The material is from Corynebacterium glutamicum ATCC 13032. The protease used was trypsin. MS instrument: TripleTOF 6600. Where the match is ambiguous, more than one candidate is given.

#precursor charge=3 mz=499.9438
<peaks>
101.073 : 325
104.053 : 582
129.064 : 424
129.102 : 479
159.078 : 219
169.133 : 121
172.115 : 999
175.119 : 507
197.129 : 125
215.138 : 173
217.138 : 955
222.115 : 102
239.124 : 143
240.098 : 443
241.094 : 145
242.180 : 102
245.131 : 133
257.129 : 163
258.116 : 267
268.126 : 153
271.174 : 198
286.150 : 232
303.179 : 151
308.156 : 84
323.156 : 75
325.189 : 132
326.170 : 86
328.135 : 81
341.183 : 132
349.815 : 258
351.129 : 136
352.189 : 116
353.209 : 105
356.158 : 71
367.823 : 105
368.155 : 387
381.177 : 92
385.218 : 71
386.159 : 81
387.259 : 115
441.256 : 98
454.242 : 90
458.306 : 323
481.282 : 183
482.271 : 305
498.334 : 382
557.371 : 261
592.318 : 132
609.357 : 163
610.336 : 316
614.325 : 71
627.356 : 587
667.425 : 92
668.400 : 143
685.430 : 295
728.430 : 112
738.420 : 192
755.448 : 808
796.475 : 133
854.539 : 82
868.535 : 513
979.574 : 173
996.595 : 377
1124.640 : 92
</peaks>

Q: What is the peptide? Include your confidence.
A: MIEQQLKQPVQR (confidence 0.99)

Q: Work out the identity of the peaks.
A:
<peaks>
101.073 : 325 [none]
104.053 : 582 [imm M]
129.064 : 424 [none]
129.102 : 479 [none]
159.078 : 219 [none]
169.133 : 121 [none]
172.115 : 999 [none]
175.119 : 507 [y1]
197.129 : 125 [none]
215.138 : 173 [none]
217.138 : 955 [a2]
222.115 : 102 [none]
239.124 : 143 [none]
240.098 : 443 [none]
241.094 : 145 [none]
242.180 : 102 [none]
245.131 : 133 [b2]
257.129 : 163 [none]
258.116 : 267 [none]
268.126 : 153 [none]
271.174 : 198 [none]
286.150 : 232 [y2-NH3]
303.179 : 151 [y2]
308.156 : 84 [none]
323.156 : 75 [none]
325.189 : 132 [none]
326.170 : 86 [none]
328.135 : 81 [none]
341.183 : 132 [none]
349.815 : 258 [none]
351.129 : 136 [none]
352.189 : 116 [none]
353.209 : 105 [none]
356.158 : 71 [b3-H2O]
367.823 : 105 [none]
368.155 : 387 [none]
381.177 : 92 [none]
385.218 : 71 [y3-NH3]
386.159 : 81 [none]
387.259 : 115 [none]
441.256 : 98 [none]
454.242 : 90 [none]
458.306 : 323 [none]
481.282 : 183 [none]
482.271 : 305 [y4-NH3]
498.334 : 382 [none]
557.371 : 261 [none]
592.318 : 132 [none]
609.357 : 163 [none]
610.336 : 316 [y5-NH3]
614.325 : 71 [none]
627.356 : 587 [y5]
667.425 : 92 [none]
668.400 : 143 [none]
685.430 : 295 [none]
728.430 : 112 [none]
738.420 : 192 [y6-NH3]
755.448 : 808 [y6]
796.475 : 133 [none]
854.539 : 82 [none]
868.535 : 513 [y7]
979.574 : 173 [y8-NH3]
996.595 : 377 [y8]
1124.640 : 92 [y9]
</peaks>

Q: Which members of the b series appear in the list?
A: b2.

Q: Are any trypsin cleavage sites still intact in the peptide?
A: 1, C-terminal to K7.

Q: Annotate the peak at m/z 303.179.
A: For m/z 303.179, the assignment is y2: the last 2 residues (QR), charge 1+.